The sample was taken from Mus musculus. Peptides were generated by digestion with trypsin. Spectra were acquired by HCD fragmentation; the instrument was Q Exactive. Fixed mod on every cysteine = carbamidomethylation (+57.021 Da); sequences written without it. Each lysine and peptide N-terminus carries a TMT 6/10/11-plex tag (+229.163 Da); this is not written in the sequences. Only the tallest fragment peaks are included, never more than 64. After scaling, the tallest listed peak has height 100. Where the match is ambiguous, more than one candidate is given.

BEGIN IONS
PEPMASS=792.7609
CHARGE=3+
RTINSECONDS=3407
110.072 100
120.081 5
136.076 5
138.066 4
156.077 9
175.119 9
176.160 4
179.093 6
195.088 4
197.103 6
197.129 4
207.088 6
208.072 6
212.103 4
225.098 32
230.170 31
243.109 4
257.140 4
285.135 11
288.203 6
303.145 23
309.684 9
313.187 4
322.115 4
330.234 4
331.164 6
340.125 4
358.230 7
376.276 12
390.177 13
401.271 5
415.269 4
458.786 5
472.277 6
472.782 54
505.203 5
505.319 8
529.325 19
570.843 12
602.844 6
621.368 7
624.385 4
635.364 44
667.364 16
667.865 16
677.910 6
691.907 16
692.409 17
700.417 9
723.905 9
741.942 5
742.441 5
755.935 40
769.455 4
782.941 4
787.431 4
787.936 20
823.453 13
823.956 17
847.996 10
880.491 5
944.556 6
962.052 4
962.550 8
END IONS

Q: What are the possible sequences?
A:
#1 QNKDLM(+15.99)ELQALIDSHF: very strong

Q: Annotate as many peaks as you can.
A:
- 303.145: y2 +HF
- 390.177: y3 +S
- 505.203: y4 +D
- 358.230: b1 +Q
- 472.277: b2 +N
- 415.269: b3 2+ +K
- 944.556: b4 +D
- 472.782: b4 2+
- 529.325: b5 2+ +L
- 602.844: b6 2+ +M(+15.99)
- 667.364: b7 2+ +E
- 723.905: b8 2+ +L
- 787.936: b9 2+ +Q
- 823.453: b10 2+ +A
- 285.135: y2-H2O
- 330.234: a1
- 197.103: internal-SH-CO
- 207.088: internal-SH-H2O
- 225.098: internal-SH
- 313.187: internal-LQA
- 322.115: internal-DSH-H2O
- 340.125: internal-DSH
- 700.417: internal-NKDL
- 110.072: immonium H
- 120.081: immonium F
- 230.170: tag ion
- 667.865: b7 2+ isotope
- 823.956: b10 2+ isotope

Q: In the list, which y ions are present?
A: y2, y3 and y4.

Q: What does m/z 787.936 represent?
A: m/z 787.936 is identified as b9 2+, representing the first 9 residues (QNKDLMELQ), charge 2+.